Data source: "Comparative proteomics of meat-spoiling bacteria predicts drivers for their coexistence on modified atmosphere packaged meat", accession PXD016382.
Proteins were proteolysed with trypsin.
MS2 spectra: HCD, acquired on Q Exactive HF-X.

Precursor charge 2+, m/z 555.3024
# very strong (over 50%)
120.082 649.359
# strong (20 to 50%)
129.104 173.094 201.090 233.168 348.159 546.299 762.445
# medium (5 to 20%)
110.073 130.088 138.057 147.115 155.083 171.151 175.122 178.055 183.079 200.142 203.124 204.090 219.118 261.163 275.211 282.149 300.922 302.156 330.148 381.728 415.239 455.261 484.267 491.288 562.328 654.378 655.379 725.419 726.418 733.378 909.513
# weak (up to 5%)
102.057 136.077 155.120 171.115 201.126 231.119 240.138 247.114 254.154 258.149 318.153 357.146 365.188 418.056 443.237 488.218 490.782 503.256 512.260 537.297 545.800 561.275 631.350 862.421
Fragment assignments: a1 (102.057), Imm-F (120.082), y1-18 (129.104), y1-17 (130.088), y1 (147.115), a2 (173.094), b2-18 (183.079), b2 (201.090), int. IS (201.126), int. AF (219.118), int. FI-28 (233.168), int. EK-18 (240.138), int. EK (258.149), int. FI (261.163), y2 (275.211), b3-18 (330.148), b3 (348.159), y7^2 (381.728), b4-18 (443.237), y8^2 (455.261), y9^2 (490.782), y4 (491.288), p-18^2 (546.299), y5 (562.328), y6-18 (631.350), y6 (649.359), y7 (762.445), y8 (909.513)
Top candidate: EAFISASEKK [99%]
Mods: none | Elemental formula: C49H80N12O17 | Precursor mass error: +12.4 ppm | Matched intensity: 72% | Cleavages seen: 8 of 9 | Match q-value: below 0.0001 | Observed mass: 1108.590 Da | Residues the ladder does not order: S7-E8